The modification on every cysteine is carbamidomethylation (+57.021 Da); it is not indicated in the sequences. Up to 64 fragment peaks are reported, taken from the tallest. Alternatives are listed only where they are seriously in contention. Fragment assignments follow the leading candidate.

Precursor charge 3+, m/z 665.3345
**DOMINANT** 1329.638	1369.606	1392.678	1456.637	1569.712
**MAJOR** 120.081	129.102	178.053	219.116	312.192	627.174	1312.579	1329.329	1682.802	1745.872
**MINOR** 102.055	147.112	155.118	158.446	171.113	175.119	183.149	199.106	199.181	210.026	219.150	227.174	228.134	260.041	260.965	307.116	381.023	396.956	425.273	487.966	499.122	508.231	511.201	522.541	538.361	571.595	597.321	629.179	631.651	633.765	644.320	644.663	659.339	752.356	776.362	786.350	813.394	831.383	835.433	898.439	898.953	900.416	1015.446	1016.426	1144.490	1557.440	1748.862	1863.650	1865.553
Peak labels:
175.119 y1 +R
597.321 y4 +MYK
813.394 y6 +SE
900.416 y7 +S
1015.446 y8 +D
508.231 y8^2+
1144.490 y9 +E
1312.579 y11 +PA
1369.606 y12 +G
1456.637 y13 +S
1569.712 y14 +I
1682.802 y15 +I
898.439 y16^2+ +L
631.651 y17^3+ +P
199.106 b2 +TP
312.192 b3 +L
425.273 b4 +I
538.361 b5 +I
776.362 y14-H2O^2+
171.113 a2
659.339 parent-H2O^3+
199.181 internal LI-CO
227.174 internal LI
102.055 imm. E
What it could be:
1. TPLIISGPAEDSSEMYKR	almost certain
Calculated mass: 1992.9826 Da
Cleavages seen: 13 of 17
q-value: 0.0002
Precursor neutral mass: 1992.982 Da
Stretches of unproven order: P8-A9, S13-E14, M15-K17

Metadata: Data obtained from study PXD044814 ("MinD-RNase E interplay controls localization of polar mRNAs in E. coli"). Derived from Escherichia coli. Recorded for this sample: strain: chi1488 (minicell-producing); material: minicells (cell poles); extract: anti-GFP pull-down of MS2-GFP-bound RNA, on-bead tryptic digest. Proteins were digested with trypsin. The data come from Q Exactive Plus. Where isotope peaks gave a fragment's charge, it was converted to its singly charged m/z.